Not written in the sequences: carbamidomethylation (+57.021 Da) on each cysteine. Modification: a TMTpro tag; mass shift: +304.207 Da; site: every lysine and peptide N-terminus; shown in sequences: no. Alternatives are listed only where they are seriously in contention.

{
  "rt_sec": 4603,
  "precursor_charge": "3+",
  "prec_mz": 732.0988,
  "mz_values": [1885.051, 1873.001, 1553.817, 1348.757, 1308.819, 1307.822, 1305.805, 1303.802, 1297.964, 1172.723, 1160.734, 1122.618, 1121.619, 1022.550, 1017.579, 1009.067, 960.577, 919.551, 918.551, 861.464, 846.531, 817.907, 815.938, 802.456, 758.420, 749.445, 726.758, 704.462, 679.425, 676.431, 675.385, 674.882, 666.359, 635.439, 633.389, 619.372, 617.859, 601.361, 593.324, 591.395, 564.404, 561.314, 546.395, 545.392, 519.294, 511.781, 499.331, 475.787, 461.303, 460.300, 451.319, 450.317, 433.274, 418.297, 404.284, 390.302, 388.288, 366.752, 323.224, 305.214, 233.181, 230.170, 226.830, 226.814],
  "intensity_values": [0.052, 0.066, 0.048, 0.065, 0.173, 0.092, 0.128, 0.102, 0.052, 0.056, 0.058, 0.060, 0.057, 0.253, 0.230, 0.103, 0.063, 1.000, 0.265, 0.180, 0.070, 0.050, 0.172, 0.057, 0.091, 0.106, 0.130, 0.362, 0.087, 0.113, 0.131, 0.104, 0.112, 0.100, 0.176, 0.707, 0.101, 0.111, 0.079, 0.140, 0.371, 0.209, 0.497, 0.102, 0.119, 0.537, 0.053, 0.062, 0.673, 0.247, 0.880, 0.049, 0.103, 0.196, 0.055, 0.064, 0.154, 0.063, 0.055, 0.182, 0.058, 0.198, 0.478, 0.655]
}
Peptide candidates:
  DRLAFDVINGGPALK (99%)
Mass error: -1.0 ppm
Explained intensity: 34%
Taxon: Bdellovibrio bacteriovorus
Assigned peaks: [(451.319, "y1"), (511.781, "b6^2"), (546.395, "y2-H2O"), (564.404, "y2"), (1022.550, "b6"), (561.314, "b7^2"), (305.214, "intact tag"), (815.938, "b13^2"), (675.385, "b9^2+i"), (666.359, "b9-NH3^2"), (674.882, "b9^2"), (617.859, "b8^2"), (635.439, "y3"), (846.531, "y6"), (1348.757, "b9"), (366.752, "y4^2"), (960.577, "y7"), (1122.618, "b7+i"), (1121.619, "b7"), (1172.723, "y9")]

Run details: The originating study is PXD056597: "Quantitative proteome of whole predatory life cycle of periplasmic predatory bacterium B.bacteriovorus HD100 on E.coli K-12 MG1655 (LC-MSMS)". Organism of origin: Bdellovibrio bacteriovorus HD100. Recorded for this sample: strain: HD100 and K-12 MG1655; material: cell pellet; genotype: wild type; medium: Ca/HEPES buffer. Proteins were cut into peptides with trypsin. Source instrument: Orbitrap Fusion Lumos.